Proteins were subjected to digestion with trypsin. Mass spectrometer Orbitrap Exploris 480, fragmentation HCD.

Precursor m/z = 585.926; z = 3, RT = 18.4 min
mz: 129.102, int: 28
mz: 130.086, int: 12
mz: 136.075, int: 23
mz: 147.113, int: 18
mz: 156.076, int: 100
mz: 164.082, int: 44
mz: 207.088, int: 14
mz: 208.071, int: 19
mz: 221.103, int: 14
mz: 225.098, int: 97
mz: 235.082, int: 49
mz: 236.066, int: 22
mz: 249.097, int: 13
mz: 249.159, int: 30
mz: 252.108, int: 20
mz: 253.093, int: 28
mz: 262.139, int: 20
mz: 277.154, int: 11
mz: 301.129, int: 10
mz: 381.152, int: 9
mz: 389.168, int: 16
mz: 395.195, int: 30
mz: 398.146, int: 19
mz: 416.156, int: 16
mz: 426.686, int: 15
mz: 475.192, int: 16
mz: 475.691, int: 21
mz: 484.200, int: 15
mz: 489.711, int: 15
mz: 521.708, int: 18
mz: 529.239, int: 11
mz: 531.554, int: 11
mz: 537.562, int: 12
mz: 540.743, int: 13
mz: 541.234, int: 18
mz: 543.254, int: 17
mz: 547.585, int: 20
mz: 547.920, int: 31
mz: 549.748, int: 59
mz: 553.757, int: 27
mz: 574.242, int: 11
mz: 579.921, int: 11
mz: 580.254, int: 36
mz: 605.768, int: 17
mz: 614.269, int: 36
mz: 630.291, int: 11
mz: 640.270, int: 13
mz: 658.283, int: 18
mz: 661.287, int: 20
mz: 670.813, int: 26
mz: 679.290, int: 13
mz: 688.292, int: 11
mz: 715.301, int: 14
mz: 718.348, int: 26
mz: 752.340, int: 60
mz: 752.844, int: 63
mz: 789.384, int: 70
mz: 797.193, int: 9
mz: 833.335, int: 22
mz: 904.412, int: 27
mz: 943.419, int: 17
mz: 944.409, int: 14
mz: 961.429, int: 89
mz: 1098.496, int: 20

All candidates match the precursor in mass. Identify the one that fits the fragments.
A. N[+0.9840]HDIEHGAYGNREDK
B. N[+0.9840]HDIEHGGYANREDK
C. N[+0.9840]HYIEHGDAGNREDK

Select C (N[+0.9840]HYIEHGDAGNREDK).

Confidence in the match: 0.98
Peak labels: y1-H2O 129.102; y1-NH3 130.086; imm Y 136.075; y1 147.113; a2 225.098; b2-H2O 235.082; b2-NH3 236.066; internal YI-CO 249.159; b2 253.093; y2 262.139; internal YI 277.154; internal HY 301.129; internal HGDA 381.152; b6-H2O++ 389.168; y7++ 395.195; b3-H2O 398.146; b3 416.156; b7++ 426.686; b8-H2O++ 475.192; b8++ 484.200; b4 529.239; y10-H2O++ 540.743; y10-NH3++ 541.234; internal HYIE 543.254; y14+++ 547.585; y14+++ iso1 547.920; y10++ 549.748; prec-H2O+++ 579.921; prec-NH3+++ 580.254; y11++ 614.269; a5 630.291; b5-H2O 640.270; b5 658.283; y12++ 670.813; y6 718.348; y13++ 752.340; y13++ iso1 752.844; y7 789.384; y8 904.412; y9-H2O 943.419; y9-NH3 944.409; y9 961.429; y10 1098.496